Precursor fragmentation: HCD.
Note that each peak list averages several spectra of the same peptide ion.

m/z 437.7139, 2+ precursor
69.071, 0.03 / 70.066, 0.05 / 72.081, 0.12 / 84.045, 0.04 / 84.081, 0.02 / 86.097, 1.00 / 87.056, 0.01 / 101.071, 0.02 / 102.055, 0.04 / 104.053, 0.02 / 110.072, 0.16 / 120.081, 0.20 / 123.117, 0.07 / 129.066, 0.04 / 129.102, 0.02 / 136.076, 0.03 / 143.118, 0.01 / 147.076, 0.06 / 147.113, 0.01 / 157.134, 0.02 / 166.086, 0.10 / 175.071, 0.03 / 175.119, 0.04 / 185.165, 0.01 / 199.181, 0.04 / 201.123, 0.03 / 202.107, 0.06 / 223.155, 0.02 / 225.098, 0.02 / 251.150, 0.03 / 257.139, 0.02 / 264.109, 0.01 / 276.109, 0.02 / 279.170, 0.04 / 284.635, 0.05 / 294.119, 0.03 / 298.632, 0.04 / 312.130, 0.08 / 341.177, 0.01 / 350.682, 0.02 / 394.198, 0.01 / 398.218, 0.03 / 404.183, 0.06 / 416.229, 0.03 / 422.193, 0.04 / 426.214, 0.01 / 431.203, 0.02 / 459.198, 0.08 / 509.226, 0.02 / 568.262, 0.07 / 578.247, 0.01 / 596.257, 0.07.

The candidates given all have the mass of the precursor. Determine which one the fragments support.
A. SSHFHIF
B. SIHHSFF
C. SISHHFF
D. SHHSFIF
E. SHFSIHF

Result: A, SSHFHIF. Ion types: b and y; matched: 10 for A, 3 for B, 3 for C, 6 for D and 5 for E.

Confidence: secure, 99%
Peak labels: 86.097 (imm(L/I)); 110.072 (imm(H)); 120.081 (imm(F)); 147.076 (a2); 166.086 (y1); 175.071 (b2); 223.155 (internal HI-CO); 225.098 (internal SH); 251.150 (internal HI); 279.170 (y2); 294.119 (b3-H2O); 298.632 (b5²⁺); 312.130 (b3); 350.682 (y5²⁺); 394.198 (y6²⁺); 398.218 (y3-H2O); 416.229 (y3); 422.193 (internal HFH); 431.203 (a4); 459.198 (b4); 509.226 (internal SHFH); 568.262 (a5); 578.247 (b5-H2O); 596.257 (b5)